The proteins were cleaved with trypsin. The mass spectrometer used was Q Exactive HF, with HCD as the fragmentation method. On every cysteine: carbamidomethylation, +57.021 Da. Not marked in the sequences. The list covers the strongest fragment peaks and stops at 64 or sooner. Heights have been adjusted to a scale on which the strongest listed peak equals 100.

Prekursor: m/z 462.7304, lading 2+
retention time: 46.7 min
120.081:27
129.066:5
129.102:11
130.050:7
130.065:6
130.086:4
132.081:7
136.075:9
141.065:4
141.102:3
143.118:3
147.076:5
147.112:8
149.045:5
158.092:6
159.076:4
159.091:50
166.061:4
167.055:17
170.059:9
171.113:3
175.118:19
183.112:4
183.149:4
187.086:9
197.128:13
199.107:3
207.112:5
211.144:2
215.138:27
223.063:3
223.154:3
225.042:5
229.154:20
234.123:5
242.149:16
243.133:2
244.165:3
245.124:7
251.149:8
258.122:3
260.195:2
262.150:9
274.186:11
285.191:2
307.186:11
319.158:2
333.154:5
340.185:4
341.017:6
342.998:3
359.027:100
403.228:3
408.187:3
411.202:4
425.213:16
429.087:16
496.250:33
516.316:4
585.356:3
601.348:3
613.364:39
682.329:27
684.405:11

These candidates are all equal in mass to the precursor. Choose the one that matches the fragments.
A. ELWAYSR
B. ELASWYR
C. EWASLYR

Select A (ELWAYSR). A count of matched b and y ions gives 6 for A, 3 for B and 1 for C.

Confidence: 99%
Assigned peaks: 175.118 [y1], 262.150 [y2], 425.213 [y3], 496.250 [y4], 682.329 [y5], 243.133 [b2], 158.092 [y1-NH3], 245.124 [y2-NH3], 408.187 [y3-NH3], 333.154 [y5-NH3++], 411.202 [b3-H2O], 215.138 [a2], 136.075 [imm. Y], 159.091 [imm. W]
Another precursor seems to contribute: AGLAPLEVR [z=2] - 129.066 [b2], 242.149 [b3], 274.186 [y2], 403.228 [y3], 516.316 [y4], 613.364 [y5], 684.405 [y6]